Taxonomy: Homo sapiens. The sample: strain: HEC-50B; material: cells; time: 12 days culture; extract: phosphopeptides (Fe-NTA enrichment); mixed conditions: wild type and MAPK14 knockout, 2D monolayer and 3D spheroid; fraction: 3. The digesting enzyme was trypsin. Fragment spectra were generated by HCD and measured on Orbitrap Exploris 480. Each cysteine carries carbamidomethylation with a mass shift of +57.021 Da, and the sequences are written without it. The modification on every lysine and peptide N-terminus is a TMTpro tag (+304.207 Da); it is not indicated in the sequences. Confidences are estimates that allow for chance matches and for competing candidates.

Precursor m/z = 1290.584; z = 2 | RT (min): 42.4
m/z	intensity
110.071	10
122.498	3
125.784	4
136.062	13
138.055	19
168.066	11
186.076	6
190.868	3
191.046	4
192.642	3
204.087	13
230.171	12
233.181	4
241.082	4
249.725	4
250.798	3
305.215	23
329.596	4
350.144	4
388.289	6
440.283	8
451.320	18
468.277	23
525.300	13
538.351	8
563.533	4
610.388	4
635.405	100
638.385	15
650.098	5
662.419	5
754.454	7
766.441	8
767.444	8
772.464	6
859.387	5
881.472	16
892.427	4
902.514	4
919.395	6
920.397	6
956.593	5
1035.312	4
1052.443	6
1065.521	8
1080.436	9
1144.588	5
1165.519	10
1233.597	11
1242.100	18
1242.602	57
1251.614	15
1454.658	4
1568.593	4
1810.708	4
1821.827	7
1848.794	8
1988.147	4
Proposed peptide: YGLQDS(+79.97)DEEEEEHPSK
ID confidence: confident
Formula: C94[13C]14H165N22[15N]4O44P | Matched intensity: 44% | Backbone bonds with an ion: 9 of 15 | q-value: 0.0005 | Protein match: Nuclear pore complex protein Nup98-Nup96 (NUP98, P52948) | Position in protein: 883-898 | Species: Homo sapiens | Order not fixed by the main ion series: S6-E12
Fragment matches:
110.071	10	imm(H)
122.498	3	none
125.784	4	none
136.062	13	none
138.055	19	none
168.066	11	none
186.076	6	none
190.868	3	none
191.046	4	none
192.642	3	none
204.087	13	none
230.171	12	none
233.181	4	none
241.082	4	none
249.725	4	none
250.798	3	none
305.215	23	tag ion
329.596	4	none
350.144	4	none
388.289	6	none
440.283	8	a1+
451.320	18	y1+
468.277	23	b1+
525.300	13	b2+
538.351	8	y2+
563.533	4	none
610.388	4	a3+
635.405	100	y3+
638.385	15	b3+
650.098	5	none
662.419	5	none
754.454	7	y4-H2O+
766.441	8	b4+
767.444	8	none
772.464	6	y4+
859.387	5	none
881.472	16	b5+
892.427	4	none
902.514	4	none
919.395	6	none
920.397	6	none
956.593	5	none
1035.312	4	none
1052.443	6	none
1065.521	8	b7-H3PO4+
1080.436	9	none
1144.588	5	none
1165.519	10	none
1233.597	11	none
1242.100	18	none
1242.602	57	none
1251.614	15	none
1454.658	4	none
1568.593	4	none
1810.708	4	none
1821.827	7	none
1848.794	8	none
1988.147	4	none